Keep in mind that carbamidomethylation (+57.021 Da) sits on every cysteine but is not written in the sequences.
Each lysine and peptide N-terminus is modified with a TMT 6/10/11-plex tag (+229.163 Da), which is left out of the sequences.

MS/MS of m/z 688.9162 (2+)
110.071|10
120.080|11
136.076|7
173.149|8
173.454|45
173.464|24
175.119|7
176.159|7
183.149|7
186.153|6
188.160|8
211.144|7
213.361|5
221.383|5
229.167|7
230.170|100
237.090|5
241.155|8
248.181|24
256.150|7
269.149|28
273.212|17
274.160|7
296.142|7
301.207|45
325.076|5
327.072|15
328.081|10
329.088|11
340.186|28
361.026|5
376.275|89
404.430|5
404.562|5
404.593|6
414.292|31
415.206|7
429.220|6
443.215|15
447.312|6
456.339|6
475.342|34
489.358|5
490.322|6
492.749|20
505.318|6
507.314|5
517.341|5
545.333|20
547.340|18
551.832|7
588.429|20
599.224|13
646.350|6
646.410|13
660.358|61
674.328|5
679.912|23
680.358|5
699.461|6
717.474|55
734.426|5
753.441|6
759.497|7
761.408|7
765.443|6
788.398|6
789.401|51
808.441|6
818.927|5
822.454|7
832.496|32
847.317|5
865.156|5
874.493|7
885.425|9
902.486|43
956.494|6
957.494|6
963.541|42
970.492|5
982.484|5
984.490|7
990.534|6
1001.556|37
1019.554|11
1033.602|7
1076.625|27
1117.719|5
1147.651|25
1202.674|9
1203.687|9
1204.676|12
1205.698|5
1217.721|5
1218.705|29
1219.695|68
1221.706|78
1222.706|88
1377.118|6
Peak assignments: 376.275 (y1 +K) | 475.342 (y2 +V) | 588.429 (y3 +I) | 717.474 (y4 +E) | 832.496 (y5 +D) | 963.541 (y6 +M) | 1076.625 (y7 +L) | 301.207 (b1 +A) | 414.292 (b2 +L) | 545.333 (b3 +M) | 660.358 (b4 +D) | 789.401 (b5 +E) | 902.486 (b6 +I) | 1001.556 (b7 +V) | 699.461 (y4-18) | 273.212 (a1) | 517.341 (a3) | 761.408 (a5) | 874.493 (a6) | 679.912 (parent-18^2) | 230.170 (whole tag)
Assignment: ALMDEIVK [secure]
Chemical formula: C56[13C]8H111N11[15N]2O17S
Calculated monoisotopic mass: 1375.8151 Da
Matched intensity: 44%
Bonds covered: 7 of 7
Measured neutral mass: 1375.818 Da
Stretches of unproven order: none

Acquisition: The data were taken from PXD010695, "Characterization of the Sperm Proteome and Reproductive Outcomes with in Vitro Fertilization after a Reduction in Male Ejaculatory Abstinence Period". Material from Homo sapiens was analysed. Sample details: material: sperm from semen; clinical group: normal. Digested with trypsin. Fragmentation was carried out by HCD, with Orbitrap Fusion as the instrument.